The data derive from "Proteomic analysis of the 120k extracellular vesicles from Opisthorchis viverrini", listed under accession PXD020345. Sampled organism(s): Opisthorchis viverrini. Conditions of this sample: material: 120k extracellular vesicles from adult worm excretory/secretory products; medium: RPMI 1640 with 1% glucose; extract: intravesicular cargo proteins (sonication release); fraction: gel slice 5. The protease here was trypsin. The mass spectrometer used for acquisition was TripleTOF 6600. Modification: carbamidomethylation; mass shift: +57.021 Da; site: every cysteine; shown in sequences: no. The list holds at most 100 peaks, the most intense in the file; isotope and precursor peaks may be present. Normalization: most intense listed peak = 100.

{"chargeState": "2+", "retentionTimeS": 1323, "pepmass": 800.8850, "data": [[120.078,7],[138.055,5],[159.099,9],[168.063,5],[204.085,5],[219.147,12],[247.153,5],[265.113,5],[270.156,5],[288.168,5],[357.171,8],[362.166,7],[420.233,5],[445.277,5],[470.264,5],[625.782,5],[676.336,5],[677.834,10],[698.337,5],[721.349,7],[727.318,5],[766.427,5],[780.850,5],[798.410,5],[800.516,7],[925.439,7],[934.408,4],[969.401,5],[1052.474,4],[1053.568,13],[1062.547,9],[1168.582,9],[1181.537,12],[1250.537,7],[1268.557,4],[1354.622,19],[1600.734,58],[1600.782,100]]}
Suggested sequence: FVDADKNEYVSWK (confidence 0.99)
Modifications: none
Monoisotopic mass: 1599.7569 Da
Precursor error: -0.9 ppm
Share of listed intensity explained: 56%
Cleavages seen: 7 of 12
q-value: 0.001
Precursor neutral mass: 1599.755 Da
Matched peaks: y3 (420.23), y7 (925.44), y8 (1053.57), y9 (1168.58), y11 (1354.62), y11++ (677.83), b2 (247.15), b3 (362.17), b6 (676.34), b10 (1181.54), b11 (1268.56), b11-H2O (1250.54), b11-H2O++ (625.78), a1 (120.08), a2 (219.15), prec (1600.78)